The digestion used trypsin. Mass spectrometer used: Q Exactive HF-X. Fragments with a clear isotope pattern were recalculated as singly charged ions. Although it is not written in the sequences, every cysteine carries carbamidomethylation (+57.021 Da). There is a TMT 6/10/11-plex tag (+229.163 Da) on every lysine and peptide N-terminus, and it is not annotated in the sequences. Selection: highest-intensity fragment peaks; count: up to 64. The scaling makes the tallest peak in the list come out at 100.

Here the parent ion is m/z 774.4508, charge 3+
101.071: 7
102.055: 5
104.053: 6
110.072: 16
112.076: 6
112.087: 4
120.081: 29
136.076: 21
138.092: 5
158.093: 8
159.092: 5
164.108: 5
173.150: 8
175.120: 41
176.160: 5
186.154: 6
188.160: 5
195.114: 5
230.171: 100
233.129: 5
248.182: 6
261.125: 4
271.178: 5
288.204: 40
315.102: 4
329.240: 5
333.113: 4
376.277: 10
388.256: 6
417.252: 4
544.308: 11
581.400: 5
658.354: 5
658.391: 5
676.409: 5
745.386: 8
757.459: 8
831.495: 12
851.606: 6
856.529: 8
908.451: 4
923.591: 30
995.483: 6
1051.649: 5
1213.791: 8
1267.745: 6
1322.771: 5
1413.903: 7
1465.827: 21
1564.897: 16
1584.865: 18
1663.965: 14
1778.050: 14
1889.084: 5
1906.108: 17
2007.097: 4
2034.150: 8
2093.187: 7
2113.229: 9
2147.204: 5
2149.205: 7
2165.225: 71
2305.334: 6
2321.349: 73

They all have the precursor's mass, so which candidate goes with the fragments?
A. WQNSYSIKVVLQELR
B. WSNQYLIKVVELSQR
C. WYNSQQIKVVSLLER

It's A: WQNSYSIKVVLQELR. The counts of b and y ions that match are 19 for A, 6 for B and 6 for C.

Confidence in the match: firm
Assignments:
Imm-Q	101.071
Imm-E	102.055
Imm-R-NH3	112.087
Imm-Y	136.076
y1-NH3	158.093
Imm-W	159.092
y1	175.120
intact tag	230.171
y2-NH3	271.178
y2	288.204
a1	388.256
y3	417.252
b2	544.308
b3	658.354
y5	658.391
b4	745.386
y6	757.459
y7	856.529
b5	908.451
b6	995.483
y8	1213.791
y10	1413.903
b8	1465.827
b9	1564.897
b10	1663.965
y13	1778.050
y14-NH3	1889.084
y14	1906.108
b13	2034.150
precursor	2321.349